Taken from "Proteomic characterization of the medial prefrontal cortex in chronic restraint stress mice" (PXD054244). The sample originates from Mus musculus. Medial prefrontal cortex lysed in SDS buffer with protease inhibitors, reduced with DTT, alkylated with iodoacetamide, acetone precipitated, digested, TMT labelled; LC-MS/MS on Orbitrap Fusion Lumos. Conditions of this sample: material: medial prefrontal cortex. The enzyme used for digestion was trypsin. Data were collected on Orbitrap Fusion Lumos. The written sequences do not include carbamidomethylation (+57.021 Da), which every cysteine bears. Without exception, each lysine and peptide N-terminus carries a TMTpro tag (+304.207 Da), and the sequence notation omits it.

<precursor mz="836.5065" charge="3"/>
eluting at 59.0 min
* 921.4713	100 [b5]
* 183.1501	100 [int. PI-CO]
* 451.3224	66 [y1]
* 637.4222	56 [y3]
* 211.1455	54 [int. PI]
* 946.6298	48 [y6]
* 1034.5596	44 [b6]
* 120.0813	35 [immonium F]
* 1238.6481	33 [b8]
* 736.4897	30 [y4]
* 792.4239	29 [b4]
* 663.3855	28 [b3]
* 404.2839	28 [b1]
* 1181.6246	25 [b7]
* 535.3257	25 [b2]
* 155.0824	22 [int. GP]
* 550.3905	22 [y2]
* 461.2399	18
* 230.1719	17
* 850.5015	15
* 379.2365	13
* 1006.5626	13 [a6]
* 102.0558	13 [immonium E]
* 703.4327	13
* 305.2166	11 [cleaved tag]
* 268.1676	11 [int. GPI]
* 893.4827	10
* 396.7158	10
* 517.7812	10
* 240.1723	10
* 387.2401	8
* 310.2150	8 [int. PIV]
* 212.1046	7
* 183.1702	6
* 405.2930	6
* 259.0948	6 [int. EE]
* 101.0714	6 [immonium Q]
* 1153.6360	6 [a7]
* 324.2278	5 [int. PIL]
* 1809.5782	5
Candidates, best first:
- VMQEEIFGPILPIVSVK	90%
Modifications: only the fixed ones | Formula: C105[13C]14H197N21[15N]4O30S | Theoretical neutral mass: 2506.4730 Da | Error: +9.8 ppm | Bonds covered: 13 of 16 | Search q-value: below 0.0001 | Neutral mass: 2506.498 Da | Order not fixed by the main ion series: P9-L11, P12-I13